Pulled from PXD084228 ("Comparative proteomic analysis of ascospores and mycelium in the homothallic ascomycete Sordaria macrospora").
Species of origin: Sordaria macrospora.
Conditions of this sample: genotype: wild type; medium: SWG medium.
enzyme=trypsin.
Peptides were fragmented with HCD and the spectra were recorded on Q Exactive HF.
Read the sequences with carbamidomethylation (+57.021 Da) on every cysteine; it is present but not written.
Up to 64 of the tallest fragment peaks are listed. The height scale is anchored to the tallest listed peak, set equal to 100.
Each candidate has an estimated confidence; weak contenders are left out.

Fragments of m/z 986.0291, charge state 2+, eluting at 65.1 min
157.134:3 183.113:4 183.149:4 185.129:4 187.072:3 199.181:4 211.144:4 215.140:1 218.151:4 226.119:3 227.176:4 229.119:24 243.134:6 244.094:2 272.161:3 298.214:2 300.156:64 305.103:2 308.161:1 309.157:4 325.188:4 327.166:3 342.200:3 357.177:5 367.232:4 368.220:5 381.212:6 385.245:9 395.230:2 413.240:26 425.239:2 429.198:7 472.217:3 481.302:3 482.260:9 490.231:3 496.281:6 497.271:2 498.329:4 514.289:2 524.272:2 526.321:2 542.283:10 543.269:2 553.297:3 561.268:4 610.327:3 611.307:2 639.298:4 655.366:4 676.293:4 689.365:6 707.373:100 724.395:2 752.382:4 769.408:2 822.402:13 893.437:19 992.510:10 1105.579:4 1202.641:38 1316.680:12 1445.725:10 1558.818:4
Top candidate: IDALLENPLVADPGATYAK (prob. 0.99)
PTMs: none
Formula: C89H143N21O29
Calculated monoisotopic mass: 1970.0361 Da
Bond coverage: 16 of 18
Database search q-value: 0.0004
Protein: Homoaconitase, mitochondrial (SMACR_05116, A0A8S8ZMY5)
Location: 336-354
Precursor neutral mass: 1970.044 Da
Residues whose order the peaks leave open: I1-D2, A18-K19
Fragment annotation: 707.373 is y(7), 300.156 is b(3), 1202.641 is y(12), 413.240 is b(4), 229.119 is b(2), 893.437 is y(9), 822.402 is y(8), 1316.680 is y(13), 1445.725 is y(14), 992.510 is y(10), 385.245 is a(4), 482.260 is y(4), 243.134 is int LE, 381.212 is y(3), 689.365 is y(7)-H2O, 357.177 is int LEN, 1105.579 is y(11), 561.268 is int PGATYA, 227.176 is int LL, 185.129 is int AL, 325.188 is int NPL, 218.151 is y(2), 211.144 is int PL, 498.329 is a(5), 655.366 is b(6), 1558.818 is y(15), 199.181 is int LL-CO, 183.149 is int PL-CO, 752.382 is b(7)-NH3, 490.231 is int PGATY, 610.327 is y(6), 272.161 is a(3), 553.297 is y(5), 157.134 is int AL-CO, 327.166 is int PGAT, 187.072 is int DA, 226.119 is int PGA, 526.321 is b(5), 298.214 is int ALL, 244.094 is int EN, 769.408 is b(7), 395.230 is b(4)-H2O, 215.140 is int LE-CO